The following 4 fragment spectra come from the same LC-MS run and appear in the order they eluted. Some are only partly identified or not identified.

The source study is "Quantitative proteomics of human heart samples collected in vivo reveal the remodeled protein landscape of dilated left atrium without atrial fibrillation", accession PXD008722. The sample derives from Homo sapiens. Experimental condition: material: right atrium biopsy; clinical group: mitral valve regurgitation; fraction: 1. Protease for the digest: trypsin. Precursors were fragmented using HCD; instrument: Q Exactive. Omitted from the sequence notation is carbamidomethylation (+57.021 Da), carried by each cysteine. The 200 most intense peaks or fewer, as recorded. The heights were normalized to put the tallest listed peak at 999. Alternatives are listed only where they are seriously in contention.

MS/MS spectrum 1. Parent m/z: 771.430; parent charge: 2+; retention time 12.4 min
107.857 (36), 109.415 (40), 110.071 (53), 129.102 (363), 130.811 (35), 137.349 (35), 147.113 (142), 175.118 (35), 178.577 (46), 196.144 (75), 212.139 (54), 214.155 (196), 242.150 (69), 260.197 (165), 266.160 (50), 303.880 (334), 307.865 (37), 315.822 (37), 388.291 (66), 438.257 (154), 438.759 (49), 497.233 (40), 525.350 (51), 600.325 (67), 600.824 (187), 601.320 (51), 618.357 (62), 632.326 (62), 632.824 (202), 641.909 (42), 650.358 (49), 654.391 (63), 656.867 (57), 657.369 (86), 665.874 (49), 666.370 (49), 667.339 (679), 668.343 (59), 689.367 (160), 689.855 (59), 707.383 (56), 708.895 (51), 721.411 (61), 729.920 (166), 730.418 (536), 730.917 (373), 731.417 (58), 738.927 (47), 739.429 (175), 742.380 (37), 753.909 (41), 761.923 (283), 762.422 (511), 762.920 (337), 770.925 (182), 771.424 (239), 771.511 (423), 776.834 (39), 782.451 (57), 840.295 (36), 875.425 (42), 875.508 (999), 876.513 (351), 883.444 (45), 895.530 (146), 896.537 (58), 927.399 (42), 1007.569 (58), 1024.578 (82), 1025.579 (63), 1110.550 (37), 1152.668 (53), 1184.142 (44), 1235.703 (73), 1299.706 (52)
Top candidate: QIM[Oxidation]KEIQEHKIK via the M+1 peak
ID confidence: confident, 99%
Formula: C67H117N19O20S
Theoretical neutral mass: 1539.8443 Da
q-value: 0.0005
Source protein: Septin-7 (SEPTIN7, Q16181)
Fragment annotation:
mz,ion
147.113,y1 +K
260.197,y2 +I
388.291,y3 +K
525.350,y4 +H
654.391,y5 +E
782.451,y6 +Q
895.530,y7 +I
1024.578,y8 +E
1152.668,y9 +K
1299.706,y10 +M[Oxidation]
650.358,y10(2+)
242.150,b2 +QI
129.102,y1-H2O
1235.703,y10-CH4SO
618.357,y10-CH4SO(2+)
742.380,b6-NH3
632.326,b10-H2O(2+)
632.824,b10-NH3(2+)
689.367,b11-NH3(2+)
214.155,a2
738.927,parent-CH4SO(2+)
761.923,parent-H2O(2+)
762.422,parent-NH3(2+)
770.925,parent(2+)
110.071,H immonium
739.429,parent-CH4SO(2+) 13C
762.920,parent-NH3(2+) 13C
771.424,parent(2+) 13C
896.537,y7 13C
1025.579,y8 13C

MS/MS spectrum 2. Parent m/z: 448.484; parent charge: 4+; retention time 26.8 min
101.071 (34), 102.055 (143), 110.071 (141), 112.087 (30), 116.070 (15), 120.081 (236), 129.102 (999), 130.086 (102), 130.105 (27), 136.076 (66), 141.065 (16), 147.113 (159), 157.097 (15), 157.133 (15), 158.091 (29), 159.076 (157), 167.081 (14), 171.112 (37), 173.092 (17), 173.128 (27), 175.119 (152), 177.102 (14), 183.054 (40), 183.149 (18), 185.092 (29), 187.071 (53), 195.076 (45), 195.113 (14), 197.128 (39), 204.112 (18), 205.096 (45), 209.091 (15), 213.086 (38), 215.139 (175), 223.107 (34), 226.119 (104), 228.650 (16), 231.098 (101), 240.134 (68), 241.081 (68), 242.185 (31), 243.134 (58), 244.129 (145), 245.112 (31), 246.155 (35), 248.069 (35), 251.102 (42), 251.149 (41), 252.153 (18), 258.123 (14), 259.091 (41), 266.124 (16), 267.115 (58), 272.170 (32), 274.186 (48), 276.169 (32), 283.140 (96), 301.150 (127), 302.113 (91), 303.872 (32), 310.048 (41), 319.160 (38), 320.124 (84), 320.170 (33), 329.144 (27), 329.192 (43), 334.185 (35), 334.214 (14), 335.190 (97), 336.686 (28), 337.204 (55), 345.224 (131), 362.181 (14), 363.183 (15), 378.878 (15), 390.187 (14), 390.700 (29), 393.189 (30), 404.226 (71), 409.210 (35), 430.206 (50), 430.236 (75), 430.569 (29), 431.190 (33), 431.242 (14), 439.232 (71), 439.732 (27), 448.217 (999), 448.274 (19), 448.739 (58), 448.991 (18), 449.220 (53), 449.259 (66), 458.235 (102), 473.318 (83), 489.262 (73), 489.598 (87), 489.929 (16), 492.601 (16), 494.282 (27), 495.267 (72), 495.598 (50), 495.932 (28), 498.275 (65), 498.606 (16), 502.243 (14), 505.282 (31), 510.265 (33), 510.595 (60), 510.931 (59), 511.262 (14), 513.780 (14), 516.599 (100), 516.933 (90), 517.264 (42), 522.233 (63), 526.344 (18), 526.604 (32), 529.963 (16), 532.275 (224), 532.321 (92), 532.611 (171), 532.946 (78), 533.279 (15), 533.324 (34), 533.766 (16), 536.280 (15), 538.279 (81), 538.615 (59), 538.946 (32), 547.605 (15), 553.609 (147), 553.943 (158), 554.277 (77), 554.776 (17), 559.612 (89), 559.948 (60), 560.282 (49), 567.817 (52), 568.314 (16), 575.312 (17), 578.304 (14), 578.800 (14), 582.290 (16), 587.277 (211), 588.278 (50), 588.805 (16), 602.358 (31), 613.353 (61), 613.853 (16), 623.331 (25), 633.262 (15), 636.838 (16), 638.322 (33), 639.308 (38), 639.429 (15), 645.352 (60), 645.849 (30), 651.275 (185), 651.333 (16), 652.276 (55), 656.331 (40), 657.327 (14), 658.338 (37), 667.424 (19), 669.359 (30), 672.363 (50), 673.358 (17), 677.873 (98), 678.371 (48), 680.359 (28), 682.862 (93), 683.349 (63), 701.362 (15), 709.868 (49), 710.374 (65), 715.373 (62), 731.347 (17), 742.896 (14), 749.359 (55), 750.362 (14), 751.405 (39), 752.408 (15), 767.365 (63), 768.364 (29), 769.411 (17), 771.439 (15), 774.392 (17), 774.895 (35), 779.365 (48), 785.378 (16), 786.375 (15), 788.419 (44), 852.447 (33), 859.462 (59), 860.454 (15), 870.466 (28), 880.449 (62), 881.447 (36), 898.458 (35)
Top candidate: LEEELRQLKEEM[Oxidation]AR via the M+1 peak
ID confidence: probable, 90%
Formula: C74H128N22O27S
Theoretical neutral mass: 1788.9040 Da
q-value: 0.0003
Source protein: Peripherin (PRPH, P41219)
Fragment annotation:
mz,ion
175.119,y1 +R
246.155,y2 +A
393.189,y3 +M[Oxidation]
522.233,y4 +E
651.275,y5 +E
779.365,y6 +K
390.187,y6(2+)
588.805,y9(2+) +RQL
645.352,y10(2+) +L
709.868,y11(2+) +E
774.392,y12(2+) +E
516.599,y12(3+)
559.612,y13(3+) +E
243.134,b2 +LE
898.458,b7
158.091,y1-NH3
329.192,y3-CH4SO
458.235,y4-CH4SO
587.277,y5-CH4SO
633.262,y5-H2O
715.373,y6-CH4SO
502.243,y8-NH3(2+)
613.353,y10-CH4SO(2+)
636.838,y10-NH3(2+)
677.873,y11-CH4SO(2+)
701.362,y11-NH3(2+)
880.449,b7-H2O
215.139,a2
870.466,a7
101.071,Q immonium
102.055,E immonium
112.087,R-NH3 immonium
516.933,y12(3+) 13C
517.264,y12(3+) 13C2
559.948,y13(3+) 13C
560.282,y13(3+) 13C2
588.278,y5-CH4SO 13C
613.853,y10-CH4SO(2+) 13C
645.849,y10(2+) 13C
652.276,y5 13C
678.371,y11-CH4SO(2+) 13C
710.374,y11(2+) 13C
774.895,y12(2+) 13C
881.447,b7-H2O 13C

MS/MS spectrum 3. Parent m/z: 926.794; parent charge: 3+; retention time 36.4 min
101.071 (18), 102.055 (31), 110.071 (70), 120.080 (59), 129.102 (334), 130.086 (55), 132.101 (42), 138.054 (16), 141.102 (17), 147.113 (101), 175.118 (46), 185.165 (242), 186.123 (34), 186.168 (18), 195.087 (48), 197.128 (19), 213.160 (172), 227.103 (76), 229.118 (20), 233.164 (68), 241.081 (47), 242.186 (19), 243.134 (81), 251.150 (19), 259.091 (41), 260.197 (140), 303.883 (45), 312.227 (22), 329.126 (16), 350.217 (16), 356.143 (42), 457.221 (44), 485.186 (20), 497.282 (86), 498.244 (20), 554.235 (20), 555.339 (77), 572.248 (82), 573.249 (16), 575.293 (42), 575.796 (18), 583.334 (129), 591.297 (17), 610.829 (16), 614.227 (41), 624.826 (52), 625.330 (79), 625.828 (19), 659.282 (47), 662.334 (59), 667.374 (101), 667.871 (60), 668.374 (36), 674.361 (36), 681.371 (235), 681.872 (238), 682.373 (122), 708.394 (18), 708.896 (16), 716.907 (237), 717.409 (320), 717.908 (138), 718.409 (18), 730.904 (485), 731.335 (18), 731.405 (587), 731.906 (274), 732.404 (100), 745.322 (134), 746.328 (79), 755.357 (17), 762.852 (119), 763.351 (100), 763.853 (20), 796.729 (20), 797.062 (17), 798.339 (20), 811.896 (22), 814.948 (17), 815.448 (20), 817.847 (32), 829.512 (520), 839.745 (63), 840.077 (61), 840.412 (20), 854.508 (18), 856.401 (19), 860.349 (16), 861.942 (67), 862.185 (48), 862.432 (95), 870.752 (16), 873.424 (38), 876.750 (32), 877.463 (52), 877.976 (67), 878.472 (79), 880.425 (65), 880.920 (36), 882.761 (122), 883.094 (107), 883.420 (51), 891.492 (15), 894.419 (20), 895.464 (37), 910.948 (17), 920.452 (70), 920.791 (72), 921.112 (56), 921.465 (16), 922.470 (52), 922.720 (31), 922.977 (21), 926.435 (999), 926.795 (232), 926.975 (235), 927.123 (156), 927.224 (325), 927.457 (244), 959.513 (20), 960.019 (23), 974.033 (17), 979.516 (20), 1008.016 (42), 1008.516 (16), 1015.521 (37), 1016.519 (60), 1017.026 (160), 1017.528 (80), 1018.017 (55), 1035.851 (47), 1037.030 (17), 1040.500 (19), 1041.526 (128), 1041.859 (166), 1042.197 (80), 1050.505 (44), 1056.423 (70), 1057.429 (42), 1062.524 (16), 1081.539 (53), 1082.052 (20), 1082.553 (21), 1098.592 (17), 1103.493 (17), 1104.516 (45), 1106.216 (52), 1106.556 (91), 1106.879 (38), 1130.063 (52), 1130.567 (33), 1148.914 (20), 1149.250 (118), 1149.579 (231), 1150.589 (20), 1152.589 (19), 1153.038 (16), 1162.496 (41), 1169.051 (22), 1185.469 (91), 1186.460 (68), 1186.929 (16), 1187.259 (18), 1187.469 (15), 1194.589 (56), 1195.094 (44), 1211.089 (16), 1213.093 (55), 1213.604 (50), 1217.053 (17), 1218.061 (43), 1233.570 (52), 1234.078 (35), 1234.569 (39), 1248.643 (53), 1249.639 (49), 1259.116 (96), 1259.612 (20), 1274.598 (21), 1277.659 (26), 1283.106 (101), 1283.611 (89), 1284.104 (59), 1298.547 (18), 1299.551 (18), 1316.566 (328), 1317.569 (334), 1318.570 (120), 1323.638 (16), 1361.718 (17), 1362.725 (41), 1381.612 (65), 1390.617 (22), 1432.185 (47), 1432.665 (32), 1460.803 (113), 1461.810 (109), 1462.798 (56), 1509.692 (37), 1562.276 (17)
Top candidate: LVVEEKRPCLHVPACKDPEEEEL via the M+2 peak
ID confidence: likely, 65%
Fragment annotation:
mz,ion
132.101,y1 +L
745.322,y6
860.349,y7 +D
1316.566,y11
213.160,b2 +LV
312.227,b3 +V
854.508,b7
681.371,b11(2+)
1460.803,b12 +V
730.904,b12(2+)
814.948,b14(2+) +PA
1016.519,b17(2+) +CKD
243.134,y2-H2O
1298.547,y11-H2O
1299.551,y11-NH3
1323.638,y22-NH3(2+)
1008.016,b17-NH3(2+)
185.165,a2
920.452,parent-NH3(3+)
329.126,int PAC
350.217,int LHV
356.143,int PEE
457.221,int PACK
485.186,int PEEE
572.248,int PACKD
614.227,int PEEEE
102.055,E immonium
110.071,H immonium
186.168,a2 13C
573.249,int PACKD 13C
681.872,b11(2+) 13C
682.373,b11(2+) 13C2
731.405,b12(2+) 13C
731.906,b12(2+) 13C2
732.404,b12(2+) 13C3
746.328,y6 13C
815.448,b14(2+) 13C
920.791,parent-NH3(3+) 13C
1008.516,b17-NH3(2+) 13C
1017.026,b17(2+) 13C
1017.528,b17(2+) 13C2
1317.569,y11 13C
1318.570,y11 13C2
1461.810,b12 13C

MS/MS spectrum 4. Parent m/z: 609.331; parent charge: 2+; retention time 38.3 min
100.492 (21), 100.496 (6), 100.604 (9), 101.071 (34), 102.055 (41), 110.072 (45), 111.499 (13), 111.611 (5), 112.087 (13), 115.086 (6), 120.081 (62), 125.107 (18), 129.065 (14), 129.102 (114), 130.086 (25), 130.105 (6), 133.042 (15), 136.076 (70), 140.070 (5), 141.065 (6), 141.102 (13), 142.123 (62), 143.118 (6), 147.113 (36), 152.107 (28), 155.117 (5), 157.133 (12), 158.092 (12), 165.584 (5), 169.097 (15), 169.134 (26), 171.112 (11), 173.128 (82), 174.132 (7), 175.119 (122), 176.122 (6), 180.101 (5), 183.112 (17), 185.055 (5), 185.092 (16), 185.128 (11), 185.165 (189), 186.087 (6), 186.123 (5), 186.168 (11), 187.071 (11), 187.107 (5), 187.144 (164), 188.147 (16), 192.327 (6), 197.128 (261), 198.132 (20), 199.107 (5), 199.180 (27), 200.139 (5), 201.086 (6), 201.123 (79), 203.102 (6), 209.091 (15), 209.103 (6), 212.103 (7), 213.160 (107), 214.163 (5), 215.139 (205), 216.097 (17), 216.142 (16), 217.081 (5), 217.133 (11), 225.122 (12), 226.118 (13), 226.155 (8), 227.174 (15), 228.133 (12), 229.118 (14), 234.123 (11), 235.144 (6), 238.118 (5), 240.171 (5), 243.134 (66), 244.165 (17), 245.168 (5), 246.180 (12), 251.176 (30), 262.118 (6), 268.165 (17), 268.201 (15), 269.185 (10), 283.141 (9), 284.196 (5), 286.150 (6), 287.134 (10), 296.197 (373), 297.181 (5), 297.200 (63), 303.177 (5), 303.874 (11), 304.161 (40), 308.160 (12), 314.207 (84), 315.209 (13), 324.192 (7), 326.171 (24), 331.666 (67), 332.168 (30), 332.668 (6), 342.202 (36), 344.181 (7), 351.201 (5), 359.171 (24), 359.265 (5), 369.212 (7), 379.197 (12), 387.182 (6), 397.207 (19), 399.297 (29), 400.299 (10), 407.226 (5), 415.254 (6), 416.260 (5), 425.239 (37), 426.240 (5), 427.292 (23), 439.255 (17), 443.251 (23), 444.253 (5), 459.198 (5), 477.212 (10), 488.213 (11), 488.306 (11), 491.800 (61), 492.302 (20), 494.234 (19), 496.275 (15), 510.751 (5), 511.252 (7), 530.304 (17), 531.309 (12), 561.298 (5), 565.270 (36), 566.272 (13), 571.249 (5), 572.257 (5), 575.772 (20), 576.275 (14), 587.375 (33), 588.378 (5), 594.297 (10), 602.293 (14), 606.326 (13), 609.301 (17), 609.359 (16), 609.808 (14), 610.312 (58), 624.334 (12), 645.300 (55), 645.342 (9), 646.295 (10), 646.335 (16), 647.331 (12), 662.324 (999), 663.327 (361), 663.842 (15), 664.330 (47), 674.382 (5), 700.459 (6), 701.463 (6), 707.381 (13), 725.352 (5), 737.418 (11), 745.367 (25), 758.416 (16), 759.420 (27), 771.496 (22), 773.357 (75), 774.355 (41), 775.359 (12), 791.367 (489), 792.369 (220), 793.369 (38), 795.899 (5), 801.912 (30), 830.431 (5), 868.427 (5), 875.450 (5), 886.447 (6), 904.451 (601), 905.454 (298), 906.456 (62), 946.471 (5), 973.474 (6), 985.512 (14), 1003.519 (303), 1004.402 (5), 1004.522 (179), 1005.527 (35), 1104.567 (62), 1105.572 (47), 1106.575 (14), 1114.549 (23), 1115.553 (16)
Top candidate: LTVIEPAW[Trp->Kynurenin]ER
ID confidence: probable, 90%
Formula: C55H88N14O17
Theoretical neutral mass: 1216.6452 Da
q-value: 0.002
Source protein: Titin (TTN, Q8WZ42)
Fragment annotation:
mz,ion
175.119,y1 +R
304.161,y2 +E
494.234,y3 +W[Trp->Kynurenin]
565.270,y4 +A
662.324,y5 +P
331.666,y5(2+)
791.367,y6 +E
904.451,y7 +I
1003.519,y8 +V
1104.567,y9 +T
215.139,b2 +LT
314.207,b3 +V
427.292,b4 +I
158.092,y1-NH3
286.150,y2-H2O
287.134,y2-NH3
477.212,y3-NH3
645.300,y5-NH3
773.357,y6-H2O
387.182,y6-H2O(2+)
886.447,y7-H2O
985.512,y8-H2O
197.128,b2-H2O
296.197,b3-H2O
187.144,a2
399.297,a4
141.102,int PA-CO
169.097,int PA
173.128,int TV-CO
183.112,int TV-H2O
185.165,int VI-CO
201.123,int TV
213.160,int VI
225.122,int IE-H2O
234.123,int AW[Trp->Kynurenin]-CO
243.134,int IE
262.118,int AW[Trp->Kynurenin]
324.192,int VIE-H2O
342.202,int VIE
359.171,int PAW[Trp->Kynurenin]
439.255,int VIEP
443.251,int TVIE
488.213,int EPAW[Trp->Kynurenin]
102.055,E immonium
112.087,R-NH3 immonium
174.132,int TV-CO 13C
176.122,y1 13C
186.168,int VI-CO 13C
188.147,a2 13C
198.132,b2-H2O 13C
214.163,int VI 13C
216.142,b2 13C
297.200,b3-H2O 13C
315.209,b3 13C
332.168,y5(2+) 13C
332.668,y5(2+) 13C2
400.299,a4 13C
444.253,int TVIE 13C
566.272,y4 13C
663.327,y5 13C
664.330,y5 13C2
774.355,y6-H2O 13C
775.359,y6-H2O 13C2
792.369,y6 13C
793.369,y6 13C2
905.454,y7 13C
906.456,y7 13C2
1004.522,y8 13C
1005.527,y8 13C2
1105.572,y9 13C
1106.575,y9 13C2